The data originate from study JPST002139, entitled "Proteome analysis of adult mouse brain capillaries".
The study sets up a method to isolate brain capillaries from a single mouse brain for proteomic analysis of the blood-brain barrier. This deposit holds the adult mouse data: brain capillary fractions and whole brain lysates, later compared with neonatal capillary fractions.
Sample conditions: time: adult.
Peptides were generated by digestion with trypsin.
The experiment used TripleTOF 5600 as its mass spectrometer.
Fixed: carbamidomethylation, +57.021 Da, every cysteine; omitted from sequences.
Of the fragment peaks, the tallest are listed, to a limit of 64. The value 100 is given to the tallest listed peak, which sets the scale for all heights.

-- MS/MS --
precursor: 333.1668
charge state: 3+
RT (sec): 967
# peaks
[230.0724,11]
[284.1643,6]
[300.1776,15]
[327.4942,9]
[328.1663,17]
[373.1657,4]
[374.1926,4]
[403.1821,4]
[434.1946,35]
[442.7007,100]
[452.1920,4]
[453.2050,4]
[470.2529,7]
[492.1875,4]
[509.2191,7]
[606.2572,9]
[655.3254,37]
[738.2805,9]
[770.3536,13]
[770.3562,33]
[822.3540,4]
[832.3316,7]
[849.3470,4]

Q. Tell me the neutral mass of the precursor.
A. The m/z less the proton mass (1.00728), all multiplied by 3, is 996.479 Da.

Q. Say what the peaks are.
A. y5 = 655.3254; y5^2 = 328.1663; y6 = 770.3562; y7^2 = 442.7007; internal GQWH = 509.2191

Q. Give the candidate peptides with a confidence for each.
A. {"INDGQWHK": "99%"}

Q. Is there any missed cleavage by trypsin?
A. Count: 0.